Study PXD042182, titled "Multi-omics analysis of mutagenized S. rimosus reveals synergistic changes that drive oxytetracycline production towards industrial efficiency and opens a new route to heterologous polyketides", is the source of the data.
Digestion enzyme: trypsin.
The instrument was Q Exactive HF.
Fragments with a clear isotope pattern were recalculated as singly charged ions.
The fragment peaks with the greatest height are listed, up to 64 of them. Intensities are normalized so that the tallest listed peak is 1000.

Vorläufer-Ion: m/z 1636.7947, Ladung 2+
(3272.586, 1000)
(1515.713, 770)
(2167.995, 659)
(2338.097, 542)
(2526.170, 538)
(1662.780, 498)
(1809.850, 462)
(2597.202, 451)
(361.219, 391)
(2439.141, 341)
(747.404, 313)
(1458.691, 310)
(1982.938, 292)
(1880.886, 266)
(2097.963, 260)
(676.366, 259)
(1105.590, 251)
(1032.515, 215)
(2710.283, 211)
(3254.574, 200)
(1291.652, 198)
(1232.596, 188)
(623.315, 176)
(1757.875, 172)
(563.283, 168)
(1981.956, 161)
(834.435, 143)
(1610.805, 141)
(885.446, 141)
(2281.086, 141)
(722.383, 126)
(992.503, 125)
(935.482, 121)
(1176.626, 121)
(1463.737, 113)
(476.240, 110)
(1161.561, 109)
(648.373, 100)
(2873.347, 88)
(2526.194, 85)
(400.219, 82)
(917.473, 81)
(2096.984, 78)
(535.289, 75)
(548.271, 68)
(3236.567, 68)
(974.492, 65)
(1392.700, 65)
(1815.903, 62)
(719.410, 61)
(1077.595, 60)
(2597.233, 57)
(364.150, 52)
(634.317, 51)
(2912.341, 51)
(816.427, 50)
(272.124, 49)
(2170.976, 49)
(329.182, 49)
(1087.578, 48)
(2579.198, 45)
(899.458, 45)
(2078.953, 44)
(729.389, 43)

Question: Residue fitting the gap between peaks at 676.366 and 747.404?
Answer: The two peaks differ by 71.038; this matches alanine (A), residue mass 71.037.

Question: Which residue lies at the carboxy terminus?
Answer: R (arginine).

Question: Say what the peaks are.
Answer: [(3272.586, "precursor"), (1515.713, "y13"), (2167.995, "y19"), (2338.097, "y21"), (1662.780, "y14"), (1809.850, "y15"), (361.219, "y3"), (2439.141, "y22"), (747.404, "b7"), (1458.691, "y12"), (1880.886, "y16"), (676.366, "b6"), (1105.590, "b11"), (1032.515, "y8"), (2710.283, "y25"), (1291.652, "b13"), (1232.596, "y10"), (623.315, "y5"), (1757.875, "b17"), (563.283, "b5"), (834.435, "b8"), (1610.805, "b16"), (885.446, "y7"), (2281.086, "y20"), (722.383, "y6"), (992.503, "b10"), (935.482, "b9"), (1176.626, "b12"), (1463.737, "b15"), (1161.561, "y9"), (648.373, "a6"), (2873.347, "y26"), (2526.194, "y23"), (400.219, "b4"), (917.473, "b9-H2O"), (535.289, "a5"), (974.492, "b10-H2O"), (1392.700, "b14"), (719.410, "a7"), (1077.595, "a11"), (2597.233, "y24"), (364.150, "internal EAY"), (816.427, "b8-H2O"), (272.124, "internal AEA"), (329.182, "b3"), (1087.578, "b11-H2O"), (2579.198, "y24-H2O"), (2078.953, "y18-H2O"), (729.389, "b7-H2O")]

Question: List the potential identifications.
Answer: {"KAEAYLASTGIADTAFFGPEAEFYVFDSVR": "99%"}